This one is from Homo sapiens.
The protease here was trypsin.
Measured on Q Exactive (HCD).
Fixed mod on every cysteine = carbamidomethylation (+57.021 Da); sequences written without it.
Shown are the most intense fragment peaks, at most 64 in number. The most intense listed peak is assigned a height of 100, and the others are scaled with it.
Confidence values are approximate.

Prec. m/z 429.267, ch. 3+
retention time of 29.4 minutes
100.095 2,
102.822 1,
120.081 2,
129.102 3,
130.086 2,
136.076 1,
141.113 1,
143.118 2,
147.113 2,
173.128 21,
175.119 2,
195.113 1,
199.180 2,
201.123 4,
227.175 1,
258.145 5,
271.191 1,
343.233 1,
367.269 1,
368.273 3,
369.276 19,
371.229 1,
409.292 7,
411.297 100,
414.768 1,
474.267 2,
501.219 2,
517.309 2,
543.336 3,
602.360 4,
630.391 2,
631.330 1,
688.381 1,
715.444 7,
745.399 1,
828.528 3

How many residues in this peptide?
The peptide is 12 residues long.

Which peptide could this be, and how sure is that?
SLSGLILKNNVK (very high, 99%)

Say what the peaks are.
y1-H2O 129.10
y1-NH3 130.09
y1 147.11
a2 173.13
b2 201.12
int. LSG 258.15
int. LSGL 371.23
y7^2+ 414.77
y4 474.27
y10^2+ 543.34
y5 602.36
y6 715.44
y7 828.53

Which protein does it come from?
Transportin-1 (TNPO1, Q92973), residues 74 to 85; it is shared, with other genes numbering 1.

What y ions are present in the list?
y1, y4, y5, y6, y7 and y10.